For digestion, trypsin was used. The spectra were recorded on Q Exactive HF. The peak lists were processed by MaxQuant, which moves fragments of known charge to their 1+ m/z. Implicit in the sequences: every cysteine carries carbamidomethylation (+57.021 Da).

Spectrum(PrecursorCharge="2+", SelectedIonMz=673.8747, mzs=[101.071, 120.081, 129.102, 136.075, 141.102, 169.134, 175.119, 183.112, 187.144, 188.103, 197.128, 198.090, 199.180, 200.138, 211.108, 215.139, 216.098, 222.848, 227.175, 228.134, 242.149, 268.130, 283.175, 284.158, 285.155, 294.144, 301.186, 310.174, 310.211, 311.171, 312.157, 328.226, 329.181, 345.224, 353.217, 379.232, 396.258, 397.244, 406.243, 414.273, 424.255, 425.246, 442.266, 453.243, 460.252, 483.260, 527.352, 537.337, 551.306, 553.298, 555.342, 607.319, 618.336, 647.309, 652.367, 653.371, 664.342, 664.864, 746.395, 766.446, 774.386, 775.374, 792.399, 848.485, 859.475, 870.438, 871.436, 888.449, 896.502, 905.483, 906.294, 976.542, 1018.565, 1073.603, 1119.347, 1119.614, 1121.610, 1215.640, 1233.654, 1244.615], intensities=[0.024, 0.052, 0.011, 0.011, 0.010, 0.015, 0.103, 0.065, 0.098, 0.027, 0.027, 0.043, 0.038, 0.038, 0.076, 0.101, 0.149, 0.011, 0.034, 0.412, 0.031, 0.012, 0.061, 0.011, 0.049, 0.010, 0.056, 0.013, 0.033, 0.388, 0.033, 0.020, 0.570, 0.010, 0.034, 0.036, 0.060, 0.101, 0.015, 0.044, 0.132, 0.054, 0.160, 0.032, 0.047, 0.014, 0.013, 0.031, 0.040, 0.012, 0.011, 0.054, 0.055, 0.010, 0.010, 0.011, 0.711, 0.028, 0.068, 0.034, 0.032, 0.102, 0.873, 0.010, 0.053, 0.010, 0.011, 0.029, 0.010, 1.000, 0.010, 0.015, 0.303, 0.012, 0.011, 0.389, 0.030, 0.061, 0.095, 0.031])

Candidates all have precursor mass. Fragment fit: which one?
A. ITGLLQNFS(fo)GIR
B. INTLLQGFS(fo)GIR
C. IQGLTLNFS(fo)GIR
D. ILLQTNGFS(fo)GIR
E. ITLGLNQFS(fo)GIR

Option: B; peptide: INTLLQGFS(fo)GIR. Ion matches (b and y): 6 for A, 14 for B, 7 for C, 7 for D and 7 for E.

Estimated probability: 0.90
Labelled peaks:
101.071  imm Q
120.081  imm F
175.119  y1
187.144  internal TL-CO
188.103  internal NT-CO
197.128  internal TL-H2O
199.180  internal LL-CO
200.138  a2
211.108  b2-NH3
215.139  internal TL
216.098  internal NT
227.175  internal LL
228.134  b2
242.149  internal LQ
301.186  a3
311.171  b3-H2O
312.157  b3-NH3
329.181  b3
345.224  y3
414.273  a4
424.255  b4-H2O
442.266  b4
453.243  y8++
460.252  y4
537.337  b5-H2O
551.306  y10-H2O++
607.319  y5
647.309  y6-NH3
664.342  y6
664.864  precursor-H2O++
774.386  y7-H2O
775.374  y7-NH3
792.399  y7
888.449  y8-NH3
905.483  y8
1018.565  y9
1119.614  y10
1215.640  y11-H2O
1233.654  y11